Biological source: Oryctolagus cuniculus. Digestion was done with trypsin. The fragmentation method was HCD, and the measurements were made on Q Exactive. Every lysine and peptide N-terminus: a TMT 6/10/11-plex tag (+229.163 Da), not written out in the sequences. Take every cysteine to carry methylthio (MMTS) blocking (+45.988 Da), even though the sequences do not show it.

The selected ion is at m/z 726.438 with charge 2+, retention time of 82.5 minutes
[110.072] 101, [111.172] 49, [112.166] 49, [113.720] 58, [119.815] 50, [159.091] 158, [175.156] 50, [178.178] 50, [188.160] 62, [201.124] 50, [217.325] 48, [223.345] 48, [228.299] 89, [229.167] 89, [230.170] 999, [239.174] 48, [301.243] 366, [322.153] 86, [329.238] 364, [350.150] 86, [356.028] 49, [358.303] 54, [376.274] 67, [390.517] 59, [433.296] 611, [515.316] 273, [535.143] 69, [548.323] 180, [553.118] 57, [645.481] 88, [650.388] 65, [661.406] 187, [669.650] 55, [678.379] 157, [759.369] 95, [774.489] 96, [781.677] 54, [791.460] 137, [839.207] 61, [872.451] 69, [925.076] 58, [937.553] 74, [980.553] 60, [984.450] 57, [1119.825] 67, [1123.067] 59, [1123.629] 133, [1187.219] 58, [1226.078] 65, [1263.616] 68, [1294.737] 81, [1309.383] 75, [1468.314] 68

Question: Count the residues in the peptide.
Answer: 8 amino acid residues.

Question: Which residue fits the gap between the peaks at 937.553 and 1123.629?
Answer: gap=186.076; residue=tryptophan (W); residue mass=186.079

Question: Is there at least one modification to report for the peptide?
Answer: Modifications to report: none.

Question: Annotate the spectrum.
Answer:
- 376.274: y1 +K
- 433.296: y2 +G
- 548.323: y3 +D
- 661.406: y4 +L
- 774.489: y5 +L
- 937.553: y6 +Y
- 1123.629: y7 +W
- 329.238: b1 +V
- 515.316: b2 +W
- 678.379: b3 +Y
- 791.460: b4 +L
- 301.243: a1
- 650.388: a3
- 322.153: WY-CO internal
- 350.150: WY internal
- 159.091: imm(W)
- 230.170: tag ion

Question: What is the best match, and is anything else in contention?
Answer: VWYLLDGK
Assignment confidence: 99%

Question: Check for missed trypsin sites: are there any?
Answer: Zero missed sites.

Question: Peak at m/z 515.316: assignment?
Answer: The peak at m/z 515.316 is b2: the first 2 residues (VW), charge 1+.

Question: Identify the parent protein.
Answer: Large ribosomal subunit protein uL13m (MRPL13, A0A5F9C1G1), residues 17 to 24.

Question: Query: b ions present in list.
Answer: b1, b2, b3 and b4.